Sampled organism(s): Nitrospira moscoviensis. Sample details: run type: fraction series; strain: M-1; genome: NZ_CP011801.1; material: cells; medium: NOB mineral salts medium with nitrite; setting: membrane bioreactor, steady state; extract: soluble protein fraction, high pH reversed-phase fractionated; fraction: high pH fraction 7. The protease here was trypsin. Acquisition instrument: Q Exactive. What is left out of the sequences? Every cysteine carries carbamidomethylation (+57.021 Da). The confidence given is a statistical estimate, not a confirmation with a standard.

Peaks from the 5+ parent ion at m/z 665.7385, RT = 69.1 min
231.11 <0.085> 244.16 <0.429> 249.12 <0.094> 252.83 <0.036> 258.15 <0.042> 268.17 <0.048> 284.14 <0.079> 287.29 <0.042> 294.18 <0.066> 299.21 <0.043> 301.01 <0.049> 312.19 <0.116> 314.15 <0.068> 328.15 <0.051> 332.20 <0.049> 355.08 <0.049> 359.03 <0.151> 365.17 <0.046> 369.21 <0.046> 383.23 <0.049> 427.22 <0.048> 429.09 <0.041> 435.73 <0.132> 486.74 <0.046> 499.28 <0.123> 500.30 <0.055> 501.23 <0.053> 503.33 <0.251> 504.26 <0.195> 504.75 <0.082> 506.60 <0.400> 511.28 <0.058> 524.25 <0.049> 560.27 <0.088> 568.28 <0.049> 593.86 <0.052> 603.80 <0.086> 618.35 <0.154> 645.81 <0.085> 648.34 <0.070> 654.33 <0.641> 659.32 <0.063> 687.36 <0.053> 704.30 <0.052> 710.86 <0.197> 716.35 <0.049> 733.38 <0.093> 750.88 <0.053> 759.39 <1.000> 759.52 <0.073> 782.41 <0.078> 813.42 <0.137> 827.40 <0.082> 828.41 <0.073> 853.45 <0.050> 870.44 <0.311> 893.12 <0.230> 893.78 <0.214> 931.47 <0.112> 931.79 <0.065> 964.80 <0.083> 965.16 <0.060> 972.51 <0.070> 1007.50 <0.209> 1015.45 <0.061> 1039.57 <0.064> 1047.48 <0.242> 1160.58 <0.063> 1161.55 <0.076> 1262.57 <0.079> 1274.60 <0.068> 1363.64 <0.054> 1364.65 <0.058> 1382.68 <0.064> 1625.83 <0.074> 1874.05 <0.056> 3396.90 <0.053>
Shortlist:
1. AIFTTNPFVRPDDYGIPITAQHHDDKTVR, highly likely
Mods: none
Theoretical neutral mass: 3323.6687 Da
Error: -3.8 ppm
Share of listed intensity explained: 56%
Bond coverage: 13 of 28
Organism: Nitrospira moscoviensis
Assigned peaks: {"231.11": "FT-H2O internal", "249.12": "FT internal", "268.17": "GIP internal", "294.18": "PIT-H2O internal", "312.19": "PIT internal", "332.20": "b3", "383.23": "PITA internal", "427.22": "y7-NH3^2", "435.73": "y7^2", "500.30": "PFVR internal", "503.33": "y4", "504.26": "y8^2", "506.60": "y13^3", "511.28": "PITAQ internal", "568.28": "y9^2", "603.80": "y10^2", "618.35": "y5", "645.81": "y11-NH3^2", "648.34": "b6", "654.33": "y11^2", "710.86": "y12^2", "716.35": "y6-NH3", "733.38": "y6", "750.88": "y13-NH3^2", "759.39": "y13^2", "870.44": "y7", "893.12": "y23^3", "964.80": "y25^3", "1007.50": "y8"}